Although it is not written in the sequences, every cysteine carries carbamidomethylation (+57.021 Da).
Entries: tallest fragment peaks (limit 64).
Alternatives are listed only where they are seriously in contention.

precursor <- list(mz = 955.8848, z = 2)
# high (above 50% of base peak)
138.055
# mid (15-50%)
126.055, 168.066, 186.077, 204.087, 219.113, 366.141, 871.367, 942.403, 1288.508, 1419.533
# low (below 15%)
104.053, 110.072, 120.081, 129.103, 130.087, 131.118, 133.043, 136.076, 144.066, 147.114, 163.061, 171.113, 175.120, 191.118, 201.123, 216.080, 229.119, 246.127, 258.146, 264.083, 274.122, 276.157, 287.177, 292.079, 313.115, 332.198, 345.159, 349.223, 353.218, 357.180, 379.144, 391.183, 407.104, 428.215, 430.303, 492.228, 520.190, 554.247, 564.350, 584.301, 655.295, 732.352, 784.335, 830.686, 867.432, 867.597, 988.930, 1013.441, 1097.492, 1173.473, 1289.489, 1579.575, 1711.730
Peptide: FAICMDCAASETYDEK
Estimated confidence: 0.99
Lower-ranked matches: none close
Modified residues: only the fixed ones
Chemical formula: C79H119N19O30S3
Intensity explained: 43%
Backbone bonds with an ion: 14 of 15
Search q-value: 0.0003
Organism: Trypanosoma brucei
Neutral mass: 1909.755 Da
Stretches of unproven order: F1-A2
Peak identities: 104.053 immonium M, 120.081 immonium F, 129.103 y1-H2O, 130.087 y1-NH3, 133.043 immonium C(cam), 136.076 immonium Y, 147.114 y1, 191.118 a2, 219.113 b2, 258.146 y2-H2O, 276.157 y2, 332.198 b3, 345.159 internal AIC, 391.183 y3, 407.104 internal CMD, 492.228 b4, 520.190 internal ICMD, 554.247 y4, 655.295 y5, 784.335 y6, 871.367 y7, 942.403 y8, 1013.441 y9, 1173.473 y10, 1288.508 y11, 1419.533 y12, 1579.575 y13

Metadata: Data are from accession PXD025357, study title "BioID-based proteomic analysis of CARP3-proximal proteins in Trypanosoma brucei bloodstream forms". Taxonomy: Trypanosoma brucei. Recorded for this sample: material: cells; time: bloodstream form. The sample was digested using trypsin. The peptides were measured on Q Exactive. Note that fragments of known charge are reported as if singly charged.